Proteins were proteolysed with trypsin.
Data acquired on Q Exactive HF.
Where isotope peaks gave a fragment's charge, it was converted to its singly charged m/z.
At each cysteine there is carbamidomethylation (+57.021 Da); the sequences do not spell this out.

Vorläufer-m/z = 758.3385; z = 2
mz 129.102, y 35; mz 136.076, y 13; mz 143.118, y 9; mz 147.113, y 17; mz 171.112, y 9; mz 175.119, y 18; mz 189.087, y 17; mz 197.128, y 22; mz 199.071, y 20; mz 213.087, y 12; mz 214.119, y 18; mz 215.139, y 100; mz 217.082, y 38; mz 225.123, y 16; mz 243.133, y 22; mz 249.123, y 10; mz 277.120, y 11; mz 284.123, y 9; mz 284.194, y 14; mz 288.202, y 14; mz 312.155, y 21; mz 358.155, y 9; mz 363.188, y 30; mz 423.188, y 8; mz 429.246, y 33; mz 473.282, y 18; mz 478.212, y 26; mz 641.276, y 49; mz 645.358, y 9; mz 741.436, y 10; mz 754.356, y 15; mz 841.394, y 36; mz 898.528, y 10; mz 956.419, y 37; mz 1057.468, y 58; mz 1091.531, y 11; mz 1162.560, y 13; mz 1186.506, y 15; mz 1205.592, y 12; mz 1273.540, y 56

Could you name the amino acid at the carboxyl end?
Lysine, K.

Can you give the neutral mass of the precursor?
Neutral mass = 2 × (m/z − 1.00728) = 1514.662 Da.

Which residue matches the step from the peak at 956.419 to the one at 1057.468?
The gap is 101.049, which matches threonine (T), residue mass 101.048.

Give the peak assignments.
y1 (147.113); y3 (363.188); y4 (478.212); y5 (641.276); y6 (754.356); y7 (841.394); y8 (956.419); y9 (1057.468); y10 (1186.506); y11 (1273.540); b2 (243.133); y1-H2O (129.102); b2-H2O (225.123); b3-H2O (312.155); a2 (215.139); internal-SE-CO (189.087); internal-SE-H2O (199.071); internal-SE (217.082); Y immonium (136.076)

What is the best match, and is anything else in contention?
ELSETDSIYDSEK (confidence 99%)

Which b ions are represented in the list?
b2.

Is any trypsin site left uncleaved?
No missed sites.